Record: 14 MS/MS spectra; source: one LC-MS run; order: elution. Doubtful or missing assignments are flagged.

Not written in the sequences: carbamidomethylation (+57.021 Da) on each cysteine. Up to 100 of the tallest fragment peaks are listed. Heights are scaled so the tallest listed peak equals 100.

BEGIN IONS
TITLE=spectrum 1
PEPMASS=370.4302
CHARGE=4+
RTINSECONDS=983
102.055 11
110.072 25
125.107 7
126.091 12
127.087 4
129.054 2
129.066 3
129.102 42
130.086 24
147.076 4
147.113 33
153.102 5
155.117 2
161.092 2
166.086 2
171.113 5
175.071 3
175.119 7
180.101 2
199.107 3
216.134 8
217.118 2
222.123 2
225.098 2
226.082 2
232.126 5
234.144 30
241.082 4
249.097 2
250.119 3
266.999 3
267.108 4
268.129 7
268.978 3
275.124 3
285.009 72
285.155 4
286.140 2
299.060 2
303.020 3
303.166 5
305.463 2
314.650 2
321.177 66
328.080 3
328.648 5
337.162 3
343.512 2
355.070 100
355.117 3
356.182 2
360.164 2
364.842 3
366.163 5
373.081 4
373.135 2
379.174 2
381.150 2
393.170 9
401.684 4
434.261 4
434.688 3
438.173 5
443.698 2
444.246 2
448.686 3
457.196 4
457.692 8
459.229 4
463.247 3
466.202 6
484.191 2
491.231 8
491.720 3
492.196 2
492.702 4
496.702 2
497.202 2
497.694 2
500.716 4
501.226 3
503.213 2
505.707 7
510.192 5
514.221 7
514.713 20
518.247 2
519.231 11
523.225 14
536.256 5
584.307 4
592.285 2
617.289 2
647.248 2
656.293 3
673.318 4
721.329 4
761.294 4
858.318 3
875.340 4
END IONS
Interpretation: (ac)-KNNHHEENISSK (90%)
Marked peaks:
y1	147.113
y2	234.144
y3	321.177
y3++	161.092
y4	434.261
b1	171.113
b2	285.155
b4	536.256
b5	673.318
b5++	337.162
b6++	401.684
b7++	466.202
b8++	523.225
y1-H2O	129.102
y1-NH3	130.086
y2-H2O	216.134
y2-NH3	217.118
y3-H2O	303.166
b4-H2O	518.247
b4-NH3	519.231
b5-NH3	656.293
b5-NH3++	328.648
b6-NH3++	393.170
b7-H2O++	457.196
b7-NH3++	457.692
b8-H2O++	514.221
b8-NH3++	514.713
internal SS-CO	147.076
internal SS	175.071
internal HE-H2O	249.097
internal HE	267.108
internal HH	275.124
internal EEN	373.135
internal NNHH	503.213
internal HEEN	510.192
Imm-E	102.055
Imm-H	110.072

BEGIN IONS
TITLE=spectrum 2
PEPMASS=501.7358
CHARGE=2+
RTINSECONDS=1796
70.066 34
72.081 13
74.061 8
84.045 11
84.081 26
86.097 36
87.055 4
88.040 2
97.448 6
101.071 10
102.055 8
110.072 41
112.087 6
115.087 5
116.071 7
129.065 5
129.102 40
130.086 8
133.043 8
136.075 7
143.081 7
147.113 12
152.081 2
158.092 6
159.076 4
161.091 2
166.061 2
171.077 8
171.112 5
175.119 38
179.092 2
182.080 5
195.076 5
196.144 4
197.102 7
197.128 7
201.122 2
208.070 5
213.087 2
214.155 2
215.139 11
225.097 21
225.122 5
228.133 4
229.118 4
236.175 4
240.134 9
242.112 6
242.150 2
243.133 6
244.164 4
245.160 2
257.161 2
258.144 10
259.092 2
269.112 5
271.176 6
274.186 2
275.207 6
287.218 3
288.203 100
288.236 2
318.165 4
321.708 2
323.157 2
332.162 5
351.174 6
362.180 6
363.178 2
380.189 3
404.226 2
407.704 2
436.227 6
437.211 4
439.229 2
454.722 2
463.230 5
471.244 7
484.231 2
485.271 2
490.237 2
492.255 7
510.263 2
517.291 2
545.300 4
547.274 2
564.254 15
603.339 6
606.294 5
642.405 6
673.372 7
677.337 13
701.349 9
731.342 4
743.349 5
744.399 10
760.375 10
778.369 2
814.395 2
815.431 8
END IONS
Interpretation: SHTLSHASY (50%)
Marked peaks:
y1	182.080
y2	269.112
y7	778.369
b2	225.097
b4	439.229
b6++	332.162
b6-H2O++	323.157
a2	197.102
Imm-T	74.061
Imm-L/I	86.097
Imm-H	110.072
Imm-Y	136.075

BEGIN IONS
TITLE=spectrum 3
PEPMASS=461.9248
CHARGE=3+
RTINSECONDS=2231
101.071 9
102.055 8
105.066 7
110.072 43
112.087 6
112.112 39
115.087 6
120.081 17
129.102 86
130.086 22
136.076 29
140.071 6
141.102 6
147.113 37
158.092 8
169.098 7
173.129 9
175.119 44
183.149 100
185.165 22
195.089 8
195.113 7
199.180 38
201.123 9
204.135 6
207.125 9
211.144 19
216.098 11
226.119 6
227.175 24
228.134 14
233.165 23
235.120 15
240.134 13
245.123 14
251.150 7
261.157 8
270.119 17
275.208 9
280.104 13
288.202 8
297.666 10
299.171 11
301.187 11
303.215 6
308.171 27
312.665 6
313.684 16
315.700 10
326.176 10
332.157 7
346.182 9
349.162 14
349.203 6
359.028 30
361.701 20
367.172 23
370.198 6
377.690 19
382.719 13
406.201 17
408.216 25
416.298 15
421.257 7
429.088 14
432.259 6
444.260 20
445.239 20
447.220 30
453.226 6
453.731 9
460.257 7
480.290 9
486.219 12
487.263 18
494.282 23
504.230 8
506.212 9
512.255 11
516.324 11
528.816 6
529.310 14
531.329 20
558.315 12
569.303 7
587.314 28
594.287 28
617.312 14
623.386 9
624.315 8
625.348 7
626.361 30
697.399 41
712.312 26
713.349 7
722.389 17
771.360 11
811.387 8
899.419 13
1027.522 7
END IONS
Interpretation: (+26)-ALADEREAVQKK (35%)
Marked peaks:
y1	147.113
y2	275.208
y8++	494.282
y10++	587.314
b2	211.144
b7	811.387
b7++	406.201
y1-H2O	129.102
y1-NH3	130.086
a2	183.149
Imm-Q	101.071
Imm-E	102.055
Imm-R-NH3	112.087

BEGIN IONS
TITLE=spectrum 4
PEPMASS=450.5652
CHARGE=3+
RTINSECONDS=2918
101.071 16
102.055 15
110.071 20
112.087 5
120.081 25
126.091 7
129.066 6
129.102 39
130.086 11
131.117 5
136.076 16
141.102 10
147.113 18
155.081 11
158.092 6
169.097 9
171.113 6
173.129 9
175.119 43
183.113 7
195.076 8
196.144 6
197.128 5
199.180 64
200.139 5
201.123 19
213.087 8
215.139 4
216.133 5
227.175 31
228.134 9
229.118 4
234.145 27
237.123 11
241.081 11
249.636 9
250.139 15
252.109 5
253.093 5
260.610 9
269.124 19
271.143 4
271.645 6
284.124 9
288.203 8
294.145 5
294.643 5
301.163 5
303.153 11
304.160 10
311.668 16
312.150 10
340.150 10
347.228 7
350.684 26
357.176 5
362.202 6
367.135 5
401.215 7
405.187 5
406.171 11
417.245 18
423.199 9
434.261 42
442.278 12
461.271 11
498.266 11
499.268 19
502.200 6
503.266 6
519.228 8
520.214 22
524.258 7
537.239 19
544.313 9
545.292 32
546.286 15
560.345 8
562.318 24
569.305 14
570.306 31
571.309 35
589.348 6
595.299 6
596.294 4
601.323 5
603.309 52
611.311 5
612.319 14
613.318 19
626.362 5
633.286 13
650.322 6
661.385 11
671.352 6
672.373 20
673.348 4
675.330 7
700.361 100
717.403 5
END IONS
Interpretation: (ac)-KDHNIPGELER (85%)
Marked peaks:
y1	175.119
y2	304.160
y3	417.245
y4	546.286
y5	603.309
y6	700.361
y6++	350.684
b1	171.113
b3	423.199
b4	537.239
b4++	269.124
b5	650.322
y1-NH3	158.092
y9-NH3++	524.258
b3-H2O	405.187
b3-NH3	406.171
b4-H2O	519.228
b4-NH3	520.214
b4-NH3++	260.610
internal PGE	284.124
internal DHN	367.135
Imm-E	102.055
Imm-H	110.071
Imm-R-NH3	112.087

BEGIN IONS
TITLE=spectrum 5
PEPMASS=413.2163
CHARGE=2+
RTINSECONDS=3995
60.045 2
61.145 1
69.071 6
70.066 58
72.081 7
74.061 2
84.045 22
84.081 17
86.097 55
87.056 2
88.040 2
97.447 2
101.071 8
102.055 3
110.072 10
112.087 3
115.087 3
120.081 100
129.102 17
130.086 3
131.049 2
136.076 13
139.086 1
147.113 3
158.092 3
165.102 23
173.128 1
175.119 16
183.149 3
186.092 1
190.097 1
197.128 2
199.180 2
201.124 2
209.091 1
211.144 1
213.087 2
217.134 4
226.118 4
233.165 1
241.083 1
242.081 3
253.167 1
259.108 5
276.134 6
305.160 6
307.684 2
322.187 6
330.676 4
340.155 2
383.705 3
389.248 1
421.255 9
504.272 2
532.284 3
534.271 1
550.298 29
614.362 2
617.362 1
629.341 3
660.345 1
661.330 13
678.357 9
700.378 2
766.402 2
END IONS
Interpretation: unassigned

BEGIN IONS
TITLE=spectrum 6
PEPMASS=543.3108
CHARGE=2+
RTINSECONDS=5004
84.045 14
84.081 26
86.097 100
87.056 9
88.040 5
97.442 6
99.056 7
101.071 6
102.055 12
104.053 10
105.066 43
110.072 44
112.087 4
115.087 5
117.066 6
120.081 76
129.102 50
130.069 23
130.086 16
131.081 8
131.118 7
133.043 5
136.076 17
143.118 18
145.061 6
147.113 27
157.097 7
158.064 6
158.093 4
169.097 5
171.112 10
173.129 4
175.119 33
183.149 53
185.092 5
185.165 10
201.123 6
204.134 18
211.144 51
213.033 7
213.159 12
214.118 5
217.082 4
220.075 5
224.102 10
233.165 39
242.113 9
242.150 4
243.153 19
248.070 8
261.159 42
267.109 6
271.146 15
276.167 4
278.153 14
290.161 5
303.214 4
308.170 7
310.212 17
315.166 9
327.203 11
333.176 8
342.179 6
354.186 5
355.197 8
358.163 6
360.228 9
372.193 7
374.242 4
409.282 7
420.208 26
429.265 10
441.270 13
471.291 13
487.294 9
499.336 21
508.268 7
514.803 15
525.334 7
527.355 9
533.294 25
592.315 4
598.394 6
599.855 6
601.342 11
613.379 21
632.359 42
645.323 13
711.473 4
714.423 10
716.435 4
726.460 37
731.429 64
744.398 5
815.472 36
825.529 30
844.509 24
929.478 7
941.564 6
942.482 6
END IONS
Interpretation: (+26)-MLTINPSKR (35%)
Marked peaks:
y1	175.119
y2	303.214
y4	487.294
y5	601.342
y6	714.423
y7	815.472
b1	158.064
b2	271.146
b3	372.193
y1-NH3	158.093
b3-H2O	354.186
a1	130.069
a2	243.153
Imm-K-NH3	84.081
Imm-L/I	86.097
Imm-N	87.056
Imm-M	104.053
Imm-R-NH3	112.087

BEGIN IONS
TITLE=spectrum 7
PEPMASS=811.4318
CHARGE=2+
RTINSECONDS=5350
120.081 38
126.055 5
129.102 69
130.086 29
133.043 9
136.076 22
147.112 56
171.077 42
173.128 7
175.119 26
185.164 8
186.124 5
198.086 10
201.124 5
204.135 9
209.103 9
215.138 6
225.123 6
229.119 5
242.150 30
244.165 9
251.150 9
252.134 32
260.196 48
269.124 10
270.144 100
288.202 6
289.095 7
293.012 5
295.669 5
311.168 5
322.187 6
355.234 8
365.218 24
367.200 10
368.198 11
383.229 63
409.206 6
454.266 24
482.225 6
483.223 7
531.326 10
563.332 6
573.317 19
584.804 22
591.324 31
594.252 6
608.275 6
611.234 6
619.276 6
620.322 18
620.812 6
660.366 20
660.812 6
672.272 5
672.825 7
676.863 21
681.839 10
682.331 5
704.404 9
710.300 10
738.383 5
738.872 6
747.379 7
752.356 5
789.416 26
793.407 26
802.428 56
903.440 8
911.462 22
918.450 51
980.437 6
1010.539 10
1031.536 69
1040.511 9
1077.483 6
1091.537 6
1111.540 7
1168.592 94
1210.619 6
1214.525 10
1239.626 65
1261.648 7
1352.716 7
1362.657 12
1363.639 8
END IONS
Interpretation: (ac)-AGVLAHLEEERDLK (85%)
Marked peaks:
y1	147.112
y2	260.196
y4	531.326
y5	660.366
y6	789.416
y7	918.450
y8	1031.536
y9	1168.592
y9++	584.804
y10	1239.626
y10++	620.322
y11	1352.716
y11++	676.863
b2	171.077
b3	270.144
b4	383.229
b5	454.266
b6	591.324
b7	704.404
b10	1091.537
b12	1362.657
b12++	681.839
b13++	738.383
y1-H2O	129.102
y1-NH3	130.086
b3-H2O	252.134
b4-H2O	365.218
b6-H2O	573.317
b12-H2O++	672.825
a3	242.150
a4	355.234
a6	563.332
prec-H2O++	802.428
internal DL-CO	201.124
internal AH	209.103
internal DL	229.119
internal HL	251.150
internal LAH	322.187

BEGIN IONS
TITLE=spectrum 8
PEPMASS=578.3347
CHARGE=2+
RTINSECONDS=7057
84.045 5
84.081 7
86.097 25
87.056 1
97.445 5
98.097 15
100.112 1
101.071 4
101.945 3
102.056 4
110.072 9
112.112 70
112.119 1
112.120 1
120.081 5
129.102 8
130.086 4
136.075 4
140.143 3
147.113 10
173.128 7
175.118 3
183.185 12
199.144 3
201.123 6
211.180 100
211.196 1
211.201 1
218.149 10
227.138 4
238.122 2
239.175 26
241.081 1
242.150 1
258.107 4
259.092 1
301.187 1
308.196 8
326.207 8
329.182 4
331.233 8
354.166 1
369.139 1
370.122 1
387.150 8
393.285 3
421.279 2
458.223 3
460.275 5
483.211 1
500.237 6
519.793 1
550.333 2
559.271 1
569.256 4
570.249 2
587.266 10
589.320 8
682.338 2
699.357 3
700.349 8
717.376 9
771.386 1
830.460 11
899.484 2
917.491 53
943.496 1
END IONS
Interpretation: (+26)-VLSLQEEIAK (80%)
Marked peaks:
y1	147.113
y2	218.149
y3	331.233
y4	460.275
y5	589.320
y6	717.376
y7	830.460
y8	917.491
b2	239.175
b3	326.207
y1-H2O	129.102
y1-NH3	130.086
y2-NH3	201.123
y6-NH3	700.349
y8-H2O	899.484
b3-H2O	308.196
b4-H2O	421.279
a1	98.097
a2	211.180
internal EE-H2O	241.081
internal LQ	242.150
internal QE	258.107
internal EE	259.092
internal SLQ	329.182
internal QEE-H2O	369.139
internal QEE	387.150
internal SLQE	458.223
internal LQEE	500.237
Imm-E-H2O	84.045
Imm-K-NH3	84.081
Imm-L/I	86.097
Imm-Q	101.071
Imm-E	102.056

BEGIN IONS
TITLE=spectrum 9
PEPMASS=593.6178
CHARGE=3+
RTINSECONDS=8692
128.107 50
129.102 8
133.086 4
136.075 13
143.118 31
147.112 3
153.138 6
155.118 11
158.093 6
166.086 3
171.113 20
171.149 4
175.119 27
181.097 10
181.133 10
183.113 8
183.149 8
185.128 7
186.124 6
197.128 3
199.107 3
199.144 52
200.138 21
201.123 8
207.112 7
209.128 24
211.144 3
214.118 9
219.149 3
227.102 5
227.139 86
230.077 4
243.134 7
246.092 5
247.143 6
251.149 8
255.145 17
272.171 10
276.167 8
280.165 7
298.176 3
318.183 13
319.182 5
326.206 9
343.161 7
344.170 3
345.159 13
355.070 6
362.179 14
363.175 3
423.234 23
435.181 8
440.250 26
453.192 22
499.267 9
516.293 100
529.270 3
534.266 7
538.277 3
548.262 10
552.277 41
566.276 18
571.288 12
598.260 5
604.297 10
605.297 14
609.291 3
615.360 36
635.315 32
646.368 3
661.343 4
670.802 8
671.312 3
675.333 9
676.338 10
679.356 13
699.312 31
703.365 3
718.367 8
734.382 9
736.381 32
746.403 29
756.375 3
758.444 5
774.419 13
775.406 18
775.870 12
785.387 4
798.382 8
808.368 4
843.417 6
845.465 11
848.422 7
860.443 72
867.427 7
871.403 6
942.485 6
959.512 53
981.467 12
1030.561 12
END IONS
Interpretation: (ac)-LCHLLGMNVM(ox)EFTR (80%)
Marked peaks:
y1	175.119
y2	276.167
y3	423.234
y4	552.277
y5	699.312
y6	798.382
b3	453.192
b3++	227.102
b4	566.276
b5	679.356
b6	736.381
b7	867.427
b8	981.467
y1-NH3	158.093
y4-H2O	534.266
y5-CH4SO	635.315
y6-CH4SO	734.382
y7-CH4SO	848.422
b3-H2O	435.181
b4-H2O	548.262
b5-H2O	661.343
b6-H2O	718.367
a1	128.107
a4	538.277
internal MNV	345.159

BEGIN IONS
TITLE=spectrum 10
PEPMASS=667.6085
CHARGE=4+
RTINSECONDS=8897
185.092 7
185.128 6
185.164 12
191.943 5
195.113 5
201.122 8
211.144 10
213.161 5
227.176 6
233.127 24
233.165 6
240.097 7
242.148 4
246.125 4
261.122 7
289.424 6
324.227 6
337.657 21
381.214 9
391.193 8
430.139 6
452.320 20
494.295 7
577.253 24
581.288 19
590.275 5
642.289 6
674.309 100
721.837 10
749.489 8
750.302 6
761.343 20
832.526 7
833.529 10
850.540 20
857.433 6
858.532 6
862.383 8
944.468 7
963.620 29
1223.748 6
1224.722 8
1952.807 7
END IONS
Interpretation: KPLLPSLTLPYPPTGLDTSPGESER selected as M+2 (90%)
Marked peaks:
y3	391.193
y5	577.253
y6	674.309
y6++	337.657
y7	761.343
y8	862.383
y14++	721.837
b4	452.320
b7	749.489
b8	850.540
b9	963.620
b11	1223.748
b8-H2O	832.526
internal PS	185.092
internal PP	195.113
internal SL	201.122
internal PL	211.144
internal LL	227.176
internal PY-CO	233.127
internal PY	261.122
internal PLL	324.227
internal PPTGLD	581.288
b8-H2O M+1	833.529

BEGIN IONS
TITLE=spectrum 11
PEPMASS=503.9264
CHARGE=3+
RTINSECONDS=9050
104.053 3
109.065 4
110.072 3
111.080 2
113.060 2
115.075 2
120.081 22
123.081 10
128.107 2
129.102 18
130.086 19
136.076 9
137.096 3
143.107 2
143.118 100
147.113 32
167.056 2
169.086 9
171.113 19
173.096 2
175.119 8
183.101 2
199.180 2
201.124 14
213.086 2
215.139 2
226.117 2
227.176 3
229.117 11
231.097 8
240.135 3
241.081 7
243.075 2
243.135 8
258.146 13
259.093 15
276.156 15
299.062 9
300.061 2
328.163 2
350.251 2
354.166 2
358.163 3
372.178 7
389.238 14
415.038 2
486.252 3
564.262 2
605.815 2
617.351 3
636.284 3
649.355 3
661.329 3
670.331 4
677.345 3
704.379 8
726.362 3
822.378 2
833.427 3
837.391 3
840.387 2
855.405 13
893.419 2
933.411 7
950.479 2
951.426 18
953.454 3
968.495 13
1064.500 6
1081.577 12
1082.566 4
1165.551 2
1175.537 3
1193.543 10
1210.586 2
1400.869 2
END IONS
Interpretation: AVEELLESLDLEK, carrying a sodium ion in place of a proton (+21.982 Da) at an undetermined site (90%)
Marked peaks:
y1	147.113
y2	276.156
y3	389.238
y5	617.351
y6	704.379
y7	855.405
y8	968.495
y9	1081.577
y10++	605.815
y11++	670.331
b2	171.113
b8	893.419
y1-H2O	129.102
y1-NH3	130.086
y2-H2O	258.146
y4-H2O	486.252
y7-H2O	837.391
y8-H2O	950.479
y11-H2O++	661.329
a2	143.118
internal LL-CO	199.180
internal SL	201.124
internal EL-CO	215.139
internal LL	227.176
internal VE	229.117
internal EE-CO	231.097
internal EE-H2O	241.081
internal EL	243.135
internal EE	259.093
internal EEL-H2O	354.166
internal VEE	358.163
internal EEL	372.178

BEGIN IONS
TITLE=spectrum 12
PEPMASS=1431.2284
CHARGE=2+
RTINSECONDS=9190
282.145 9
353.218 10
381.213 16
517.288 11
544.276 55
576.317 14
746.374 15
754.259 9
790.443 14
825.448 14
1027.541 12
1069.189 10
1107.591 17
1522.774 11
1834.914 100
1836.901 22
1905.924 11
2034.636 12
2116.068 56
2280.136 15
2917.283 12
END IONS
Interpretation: TTPPSVYPLAPGSAAQTN(deam)SMVTLGCLVK (75%); TTPPSVYPLAPGSAAQ(deam)TNSMVTLGCLVK (15%)
These differ only in where the modification sits.
Marked peaks, taking the likeliest candidate:
y5	576.317
y7	790.443
y10	1107.591
y14	1522.774
y18	1834.914
y19	1905.924
y21	2116.068
b7	746.374
b10	1027.541
b3-H2O	282.145
internal PPSV	381.213
internal PPSVY	544.276

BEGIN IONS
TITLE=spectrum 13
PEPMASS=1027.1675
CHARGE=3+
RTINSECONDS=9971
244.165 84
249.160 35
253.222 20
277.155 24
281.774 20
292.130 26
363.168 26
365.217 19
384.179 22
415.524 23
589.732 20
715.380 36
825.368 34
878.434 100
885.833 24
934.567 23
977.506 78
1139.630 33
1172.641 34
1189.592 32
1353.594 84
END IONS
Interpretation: YIFSQADPGPLLFYLCSEVYQQTNPK selected as M+1 (90%)
Marked peaks:
y2	244.165
y6	715.380
y7	878.434
y8	977.506
y11	1353.594
b2	277.155
b7	825.368
b11	1189.592
a2	249.160
internal YQ	292.130
internal FSQ	363.168
internal PGPL	365.217

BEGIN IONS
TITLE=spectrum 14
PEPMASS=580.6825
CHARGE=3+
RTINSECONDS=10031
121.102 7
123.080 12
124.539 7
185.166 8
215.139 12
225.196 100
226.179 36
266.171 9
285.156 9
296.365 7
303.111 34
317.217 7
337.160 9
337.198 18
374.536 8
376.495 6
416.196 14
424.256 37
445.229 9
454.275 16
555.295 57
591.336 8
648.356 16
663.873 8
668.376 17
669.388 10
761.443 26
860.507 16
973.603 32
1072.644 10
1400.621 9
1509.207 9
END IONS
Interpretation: (+26)-LLGNMIVIVLGHHLGK (90%)
Marked peaks:
y3	317.217
y4	454.275
y5	591.336
y6	648.356
y7	761.443
y8	860.507
y9	973.603
y10	1072.644
b4	424.256
b5	555.295
b6	668.376
a2	225.196
internal LGN	285.156
internal GNM	303.111
internal LGNM	416.196
internal LGHH	445.229

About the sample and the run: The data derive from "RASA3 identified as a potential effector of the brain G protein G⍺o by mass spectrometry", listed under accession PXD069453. Sampled organism(s): Mus musculus. Recorded for this sample: material: whole brain lysate immunoprecipitate; treatment: control IgG IP; extract: gel plug in-gel tryptic digest. The sample was digested using trypsin. Recorded with HCD fragmentation (instrument: Q Exactive Plus).